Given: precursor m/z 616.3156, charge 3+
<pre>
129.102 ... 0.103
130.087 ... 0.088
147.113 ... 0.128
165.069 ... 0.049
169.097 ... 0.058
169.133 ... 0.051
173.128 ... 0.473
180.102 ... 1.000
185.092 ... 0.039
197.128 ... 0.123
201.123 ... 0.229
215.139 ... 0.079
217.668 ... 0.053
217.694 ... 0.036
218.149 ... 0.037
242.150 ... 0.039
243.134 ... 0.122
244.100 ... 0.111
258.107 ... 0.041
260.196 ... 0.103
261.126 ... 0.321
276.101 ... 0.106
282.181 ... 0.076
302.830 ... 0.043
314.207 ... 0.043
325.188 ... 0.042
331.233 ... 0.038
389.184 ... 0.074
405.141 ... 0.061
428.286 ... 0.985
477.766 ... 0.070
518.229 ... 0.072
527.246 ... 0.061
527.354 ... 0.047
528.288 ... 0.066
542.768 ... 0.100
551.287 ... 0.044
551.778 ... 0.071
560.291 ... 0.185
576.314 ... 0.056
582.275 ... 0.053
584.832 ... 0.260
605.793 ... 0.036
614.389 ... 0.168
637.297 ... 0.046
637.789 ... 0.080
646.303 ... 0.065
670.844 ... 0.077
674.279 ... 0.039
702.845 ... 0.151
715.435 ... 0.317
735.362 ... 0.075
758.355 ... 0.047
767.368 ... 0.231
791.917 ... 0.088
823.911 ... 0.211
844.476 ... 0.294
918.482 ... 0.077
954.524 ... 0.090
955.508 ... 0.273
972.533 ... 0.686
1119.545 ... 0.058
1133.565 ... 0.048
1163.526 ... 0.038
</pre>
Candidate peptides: {"SLLEIQQEEARQM(+15.99)QK": "probable, 90%"}
Mods: oxidation on M13; Formula: C76H131N23O28S; Error: -0.3 ppm; Explained intensity: 22%; Protein: GRB10-interacting GYF protein 2 (Gigyf2, Q6Y7W8)
Interpreted peaks:
y1: 147.11
y9++: 582.28
y10++: 646.30
y11++: 702.85
y12++: 767.37
y13++: 823.91
b2: 201.12
b3: 314.21
y1-H2O: 129.10
y1-NH3: 130.09
y10-H2O++: 637.30
y10-NH3++: 637.79
y11-CH4SO++: 670.84
y12-H2O++: 758.36
a2: 173.13
Looks chimeric with: IM(+15.99)QETSVPALK (2+), giving y2 260.20, b2 261.13, y3 331.23, b3 389.18, y4 428.29, b4 518.23, y5 527.35, y6 614.39, y7 715.44, y8 844.48, y9 972.53

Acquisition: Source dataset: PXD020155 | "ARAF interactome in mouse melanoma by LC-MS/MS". Sample origin: Mus musculus. Sample details: strain: NRAS-mutated mouse melanoma cells; material: cultured melanoma cells; medium: HAM F-12 with 10% fetal bovine serum; extract: anti-ARAF immunoprecipitation, on-bead tryptic digest. The proteins had been digested by trypsin. Tandem mass spectra were obtained on Q Exactive HF-X by means of HCD fragmentation.